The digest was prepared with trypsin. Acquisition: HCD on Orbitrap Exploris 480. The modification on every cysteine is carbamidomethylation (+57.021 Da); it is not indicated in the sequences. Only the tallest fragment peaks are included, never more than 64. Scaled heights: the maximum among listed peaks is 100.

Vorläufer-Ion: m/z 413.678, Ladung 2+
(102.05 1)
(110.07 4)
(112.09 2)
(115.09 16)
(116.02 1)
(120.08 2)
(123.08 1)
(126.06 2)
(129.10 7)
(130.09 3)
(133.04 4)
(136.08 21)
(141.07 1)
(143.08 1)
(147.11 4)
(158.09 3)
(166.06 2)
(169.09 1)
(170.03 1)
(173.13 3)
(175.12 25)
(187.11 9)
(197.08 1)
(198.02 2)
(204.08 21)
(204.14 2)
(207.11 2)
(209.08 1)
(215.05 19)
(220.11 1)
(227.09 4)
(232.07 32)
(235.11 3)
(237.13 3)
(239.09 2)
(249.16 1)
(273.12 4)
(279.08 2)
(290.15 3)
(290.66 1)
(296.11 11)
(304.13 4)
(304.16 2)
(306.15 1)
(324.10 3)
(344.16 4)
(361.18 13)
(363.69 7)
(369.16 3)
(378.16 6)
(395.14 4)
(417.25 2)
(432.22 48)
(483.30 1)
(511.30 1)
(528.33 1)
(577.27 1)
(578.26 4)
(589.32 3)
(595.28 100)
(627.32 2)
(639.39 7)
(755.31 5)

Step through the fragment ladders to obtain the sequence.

The uncharged mass of the precursor at m/z 413.678 (2+) is 825.341 Da.

The y ions, taken from the C-terminus, build up from water plus a proton (19.018):
y1 175.12: +156.10 = R
y2 290.15: +115.03 = D
y3 361.18: +71.03 = A
y4 432.22: +71.04 = A
y5 595.28: +163.06 = Y
y6 755.31: +160.03 = C(+57.02)
From: last y ion; to: whole peptide (MH+); difference: 71.04 = A

Here is the b series, read from the N-terminus and starting from a proton (1.007):
b2 232.07: +231.06 = a gap consistent with A + C(+57.02)
b3 395.14: +163.07 = Y

Match = ACYAADR, mass (calc.) = 825.344 Da.

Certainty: 0.99
Ion assignments: Imm-R-NH3 = 112.09, internal-AA-CO = 115.09, Imm-C(cam) = 133.04, Imm-Y = 136.08, internal-AA = 143.08, y1-NH3 = 158.09, y1 = 175.12, a2 = 204.08, internal-YA-CO = 207.11, b2 = 232.07, internal-YA = 235.11, y2-NH3 = 273.12, y2 = 290.15, internal-CY-CO = 296.11, internal-YAA = 306.15, internal-CY = 324.10, y3-NH3 = 344.16, y3 = 361.18, y6-H2O(2+) = 369.16, y6(2+) = 378.16, b3 = 395.14, y4 = 432.22, y5-H2O = 577.27, y5-NH3 = 578.26, y5 = 595.28, y6 = 755.31